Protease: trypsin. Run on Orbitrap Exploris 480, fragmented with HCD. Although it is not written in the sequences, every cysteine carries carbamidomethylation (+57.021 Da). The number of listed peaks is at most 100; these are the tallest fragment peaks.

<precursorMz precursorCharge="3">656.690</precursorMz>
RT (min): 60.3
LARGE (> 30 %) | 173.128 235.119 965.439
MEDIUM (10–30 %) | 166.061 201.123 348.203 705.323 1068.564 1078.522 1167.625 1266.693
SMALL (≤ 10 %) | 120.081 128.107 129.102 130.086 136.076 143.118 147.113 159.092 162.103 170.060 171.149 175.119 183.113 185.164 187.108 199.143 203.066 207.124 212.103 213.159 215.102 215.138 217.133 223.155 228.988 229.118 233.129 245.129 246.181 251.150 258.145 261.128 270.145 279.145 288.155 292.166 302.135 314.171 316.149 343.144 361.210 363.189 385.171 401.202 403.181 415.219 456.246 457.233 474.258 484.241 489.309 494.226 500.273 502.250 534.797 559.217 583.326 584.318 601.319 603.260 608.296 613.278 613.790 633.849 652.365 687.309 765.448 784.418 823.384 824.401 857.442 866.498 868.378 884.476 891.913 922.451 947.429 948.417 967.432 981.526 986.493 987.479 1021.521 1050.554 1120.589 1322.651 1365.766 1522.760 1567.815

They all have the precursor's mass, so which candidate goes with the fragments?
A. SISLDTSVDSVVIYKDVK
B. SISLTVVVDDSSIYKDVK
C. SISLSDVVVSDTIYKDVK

It is C, SISLSDVVVSDTIYKDVK. Matches (b and y ions) = 12 for A, 11 for B and 19 for C.

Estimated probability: 0.99
Fragment annotation: y1 147.113; y2 246.181; y3 361.210; y4 489.309; y5 652.365; y6 765.448; y7 866.498; y8 981.526; y9 1068.564; y10 1167.625; y10++ 584.318; y11 1266.693; y11++ 633.849; y12 1365.766; y14 1567.815; y14++ 784.418; y16++ 884.476; b2 201.123; b3 288.155; y1-H2O 129.102; y1-NH3 130.086; y9-H2O 1050.554; b2-H2O 183.113; b3-H2O 270.145; a2 173.128; internal SDV 302.135; internal DVV 314.171; internal LSD 316.149; internal SDVV 401.202; internal SLSD 403.181; internal LSDV 415.219; imm(Y) 136.076